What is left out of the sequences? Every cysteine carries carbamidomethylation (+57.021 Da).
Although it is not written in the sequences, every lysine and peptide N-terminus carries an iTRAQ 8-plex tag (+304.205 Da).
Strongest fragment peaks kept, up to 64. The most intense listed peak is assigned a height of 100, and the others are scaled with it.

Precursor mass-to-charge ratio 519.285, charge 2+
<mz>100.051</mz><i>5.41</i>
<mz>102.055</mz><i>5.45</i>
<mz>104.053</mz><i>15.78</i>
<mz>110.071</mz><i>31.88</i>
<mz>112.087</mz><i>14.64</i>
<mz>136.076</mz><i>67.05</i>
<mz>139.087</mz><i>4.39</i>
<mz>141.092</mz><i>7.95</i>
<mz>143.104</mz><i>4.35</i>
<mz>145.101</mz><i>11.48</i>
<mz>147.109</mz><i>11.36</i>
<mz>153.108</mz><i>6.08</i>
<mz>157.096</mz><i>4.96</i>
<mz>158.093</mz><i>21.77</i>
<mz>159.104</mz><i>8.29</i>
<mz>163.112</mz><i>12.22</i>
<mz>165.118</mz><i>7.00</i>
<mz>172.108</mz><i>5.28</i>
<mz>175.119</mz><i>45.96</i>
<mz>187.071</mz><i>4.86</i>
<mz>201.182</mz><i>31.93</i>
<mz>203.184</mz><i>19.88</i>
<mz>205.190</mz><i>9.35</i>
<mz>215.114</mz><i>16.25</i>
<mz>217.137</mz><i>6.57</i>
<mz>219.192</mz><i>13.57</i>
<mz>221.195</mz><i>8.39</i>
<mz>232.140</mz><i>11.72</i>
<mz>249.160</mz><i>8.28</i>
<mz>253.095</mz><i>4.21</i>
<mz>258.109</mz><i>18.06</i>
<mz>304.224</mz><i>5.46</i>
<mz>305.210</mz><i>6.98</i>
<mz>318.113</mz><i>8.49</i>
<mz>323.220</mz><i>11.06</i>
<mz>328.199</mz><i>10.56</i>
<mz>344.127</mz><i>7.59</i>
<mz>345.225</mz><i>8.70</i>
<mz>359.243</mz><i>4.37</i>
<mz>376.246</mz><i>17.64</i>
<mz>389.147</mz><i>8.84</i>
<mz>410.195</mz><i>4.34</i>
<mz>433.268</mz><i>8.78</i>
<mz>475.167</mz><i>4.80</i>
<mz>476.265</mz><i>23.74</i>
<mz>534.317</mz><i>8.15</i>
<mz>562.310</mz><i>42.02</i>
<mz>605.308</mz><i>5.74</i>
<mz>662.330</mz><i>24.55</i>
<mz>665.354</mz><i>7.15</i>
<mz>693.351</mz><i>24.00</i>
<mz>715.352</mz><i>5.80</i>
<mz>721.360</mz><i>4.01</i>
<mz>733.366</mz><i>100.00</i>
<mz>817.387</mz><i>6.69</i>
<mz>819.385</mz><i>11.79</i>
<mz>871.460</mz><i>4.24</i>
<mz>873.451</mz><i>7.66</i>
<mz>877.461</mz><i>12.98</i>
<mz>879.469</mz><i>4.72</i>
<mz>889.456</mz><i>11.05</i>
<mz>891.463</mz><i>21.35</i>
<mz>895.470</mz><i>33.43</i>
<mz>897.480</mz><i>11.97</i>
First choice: AGEMLGR (99%)
Chemical formula: C36[13C]7H76N13[15N]O13S | Theoretical neutral mass: 1036.5642 Da | Observed mass: 1036.555 Da
Peak assignments:
<mz>100.051</mz><i>5.41</i> = n/a
<mz>102.055</mz><i>5.45</i> = E immonium
<mz>104.053</mz><i>15.78</i> = M immonium
<mz>110.071</mz><i>31.88</i> = n/a
<mz>112.087</mz><i>14.64</i> = R-NH3 immonium
<mz>136.076</mz><i>67.05</i> = n/a
<mz>139.087</mz><i>4.39</i> = n/a
<mz>141.092</mz><i>7.95</i> = n/a
<mz>143.104</mz><i>4.35</i> = n/a
<mz>145.101</mz><i>11.48</i> = n/a
<mz>147.109</mz><i>11.36</i> = n/a
<mz>153.108</mz><i>6.08</i> = n/a
<mz>157.096</mz><i>4.96</i> = n/a
<mz>158.093</mz><i>21.77</i> = y1-NH3
<mz>159.104</mz><i>8.29</i> = n/a
<mz>163.112</mz><i>12.22</i> = n/a
<mz>165.118</mz><i>7.00</i> = n/a
<mz>172.108</mz><i>5.28</i> = n/a
<mz>175.119</mz><i>45.96</i> = y1
<mz>187.071</mz><i>4.86</i> = n/a
<mz>201.182</mz><i>31.93</i> = n/a
<mz>203.184</mz><i>19.88</i> = n/a
<mz>205.190</mz><i>9.35</i> = n/a
<mz>215.114</mz><i>16.25</i> = y2-NH3
<mz>217.137</mz><i>6.57</i> = n/a
<mz>219.192</mz><i>13.57</i> = n/a
<mz>221.195</mz><i>8.39</i> = n/a
<mz>232.140</mz><i>11.72</i> = y2
<mz>249.160</mz><i>8.28</i> = n/a
<mz>253.095</mz><i>4.21</i> = n/a
<mz>258.109</mz><i>18.06</i> = n/a
<mz>304.224</mz><i>5.46</i> = n/a
<mz>305.210</mz><i>6.98</i> = n/a
<mz>318.113</mz><i>8.49</i> = internal-GEM
<mz>323.220</mz><i>11.06</i> = n/a
<mz>328.199</mz><i>10.56</i> = y3-NH3
<mz>344.127</mz><i>7.59</i> = n/a
<mz>345.225</mz><i>8.70</i> = y3
<mz>359.243</mz><i>4.37</i> = n/a
<mz>376.246</mz><i>17.64</i> = b1
<mz>389.147</mz><i>8.84</i> = n/a
<mz>410.195</mz><i>4.34</i> = n/a
<mz>433.268</mz><i>8.78</i> = b2
<mz>475.167</mz><i>4.80</i> = n/a
<mz>476.265</mz><i>23.74</i> = y4
<mz>534.317</mz><i>8.15</i> = a3
<mz>562.310</mz><i>42.02</i> = b3
<mz>605.308</mz><i>5.74</i> = y5
<mz>662.330</mz><i>24.55</i> = y6
<mz>665.354</mz><i>7.15</i> = n/a
<mz>693.351</mz><i>24.00</i> = b4
<mz>715.352</mz><i>5.80</i> = n/a
<mz>721.360</mz><i>4.01</i> = n/a
<mz>733.366</mz><i>100.00</i> = n/a
<mz>817.387</mz><i>6.69</i> = n/a
<mz>819.385</mz><i>11.79</i> = n/a
<mz>871.460</mz><i>4.24</i> = n/a
<mz>873.451</mz><i>7.66</i> = n/a
<mz>877.461</mz><i>12.98</i> = n/a
<mz>879.469</mz><i>4.72</i> = n/a
<mz>889.456</mz><i>11.05</i> = n/a
<mz>891.463</mz><i>21.35</i> = n/a
<mz>895.470</mz><i>33.43</i> = n/a
<mz>897.480</mz><i>11.97</i> = n/a

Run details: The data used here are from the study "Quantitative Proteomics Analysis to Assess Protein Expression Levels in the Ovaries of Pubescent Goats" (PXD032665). Organism of origin: Capra hircus. Recorded for this sample: strain: Anhui white goat; material: ovary; itraq mix: prepubertal and pubertal ovaries. Digestion was done with trypsin. For these measurements the instrument was Q Exactive HF.